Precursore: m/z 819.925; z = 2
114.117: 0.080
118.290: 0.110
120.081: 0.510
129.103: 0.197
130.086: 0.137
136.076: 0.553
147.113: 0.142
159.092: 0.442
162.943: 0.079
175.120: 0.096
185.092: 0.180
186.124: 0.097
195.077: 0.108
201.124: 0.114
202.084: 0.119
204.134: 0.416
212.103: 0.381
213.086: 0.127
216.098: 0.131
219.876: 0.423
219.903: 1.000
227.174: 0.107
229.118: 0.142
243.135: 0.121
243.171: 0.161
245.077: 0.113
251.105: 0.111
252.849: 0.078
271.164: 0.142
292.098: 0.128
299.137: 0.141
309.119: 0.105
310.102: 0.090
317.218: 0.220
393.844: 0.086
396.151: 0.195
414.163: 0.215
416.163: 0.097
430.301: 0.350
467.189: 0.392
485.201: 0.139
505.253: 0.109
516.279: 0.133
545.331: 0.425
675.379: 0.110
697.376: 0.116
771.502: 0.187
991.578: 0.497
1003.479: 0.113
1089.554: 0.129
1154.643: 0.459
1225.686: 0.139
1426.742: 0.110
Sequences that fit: {"DPNSAYGYLLDLLGK": "99%"}
Mods: none; Calculated mass: 1637.8301 Da; Explained intensity: 58%; Backbone bonds with an ion: 10 of 14; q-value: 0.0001; Measured neutral mass: 1637.835 Da
Peaks accounted for: 129.103: y1-H2O+ | 130.086: y1-NH3+ | 136.076: imm Y | 147.113: y1+ | 185.092: a2+ | 186.124: y2-H2O+ | 195.077: b2-H2O+ | 201.124: int(LD-CO) | 202.084: int(NS) | 204.134: y2+ | 212.103: int(PN) | 213.086: b2+ | 227.174: int(LL) | 229.118: int(LD) | 299.137: a3+ | 309.119: b3-H2O+ | 310.102: b3-NH3+ | 317.218: y3+ | 396.151: b4-H2O+ | 414.163: b4+ | 430.301: y4+ | 467.189: b5-H2O+ | 485.201: b5+ | 545.331: y5+ | 771.502: y7+ | 991.578: y9+ | 1154.643: y10+ | 1225.686: y11+ | 1426.742: y13+

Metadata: Sample: Drosophila melanogaster. Conditions of this sample: material: flight muscle. The sample was digested using trypsin. Mass spectrometer: Q Exactive HF. Fragmentation method: HCD.